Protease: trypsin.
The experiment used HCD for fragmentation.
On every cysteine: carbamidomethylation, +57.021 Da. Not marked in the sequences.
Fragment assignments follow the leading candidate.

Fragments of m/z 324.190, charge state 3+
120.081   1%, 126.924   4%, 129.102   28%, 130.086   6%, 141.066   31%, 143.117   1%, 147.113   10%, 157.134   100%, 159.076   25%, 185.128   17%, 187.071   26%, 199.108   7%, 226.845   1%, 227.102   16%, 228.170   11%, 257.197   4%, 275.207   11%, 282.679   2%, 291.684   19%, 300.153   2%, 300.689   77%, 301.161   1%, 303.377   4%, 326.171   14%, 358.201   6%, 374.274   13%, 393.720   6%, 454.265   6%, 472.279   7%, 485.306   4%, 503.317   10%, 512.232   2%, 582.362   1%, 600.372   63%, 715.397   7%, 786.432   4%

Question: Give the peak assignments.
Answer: 157.134 (a2) | 300.689 (y5^2) | 600.372 (y5) | 129.102 (y1-H2O) | 187.071 (int(AD)) | 159.076 (int(AD-CO)) | 291.684 (y5-H2O^2) | 185.128 (b2) | 227.102 (int(PE)) | 326.171 (int(PEV)) | 374.274 (y3) | 275.207 (y2) | 228.170 (a3) | 147.113 (y1) | 503.317 (y4) | 199.108 (int(PE-CO)) | 715.397 (y6) | 358.201 (y6^2) | 130.086 (y1-NH3) | 454.265 (int(PEVK)) | 393.720 (y7^2) | 786.432 (y7) | 485.306 (y4-H2O) | 257.197 (y2-H2O) | 300.153 (int(IAD)) | 582.362 (y5-H2O)

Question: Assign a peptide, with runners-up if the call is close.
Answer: AIADPEVKK, 0.99